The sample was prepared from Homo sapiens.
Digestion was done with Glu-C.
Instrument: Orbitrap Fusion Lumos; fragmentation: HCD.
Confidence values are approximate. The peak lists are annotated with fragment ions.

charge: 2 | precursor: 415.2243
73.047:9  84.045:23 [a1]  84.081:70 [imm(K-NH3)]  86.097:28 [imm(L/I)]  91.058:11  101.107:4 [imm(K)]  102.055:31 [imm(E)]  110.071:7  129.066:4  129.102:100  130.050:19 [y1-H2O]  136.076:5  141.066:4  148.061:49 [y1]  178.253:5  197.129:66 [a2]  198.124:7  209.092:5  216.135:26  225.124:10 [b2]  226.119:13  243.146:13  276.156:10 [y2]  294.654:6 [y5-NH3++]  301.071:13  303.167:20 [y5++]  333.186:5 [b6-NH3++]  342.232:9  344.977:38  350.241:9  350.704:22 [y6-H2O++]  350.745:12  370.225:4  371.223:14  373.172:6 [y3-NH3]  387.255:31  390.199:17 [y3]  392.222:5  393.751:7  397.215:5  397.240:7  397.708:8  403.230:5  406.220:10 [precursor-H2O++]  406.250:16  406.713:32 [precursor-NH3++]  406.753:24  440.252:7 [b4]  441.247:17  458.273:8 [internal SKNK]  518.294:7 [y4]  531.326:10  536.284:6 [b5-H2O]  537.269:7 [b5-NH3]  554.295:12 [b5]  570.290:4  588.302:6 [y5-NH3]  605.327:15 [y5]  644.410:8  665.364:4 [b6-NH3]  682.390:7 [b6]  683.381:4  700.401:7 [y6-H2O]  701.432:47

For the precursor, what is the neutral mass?
The value is 828.434 Da, the product of (m/z − 1.00728) and 2.

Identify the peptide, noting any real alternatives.
(-17.03)-QLSKNKE
Confidence in the match: confident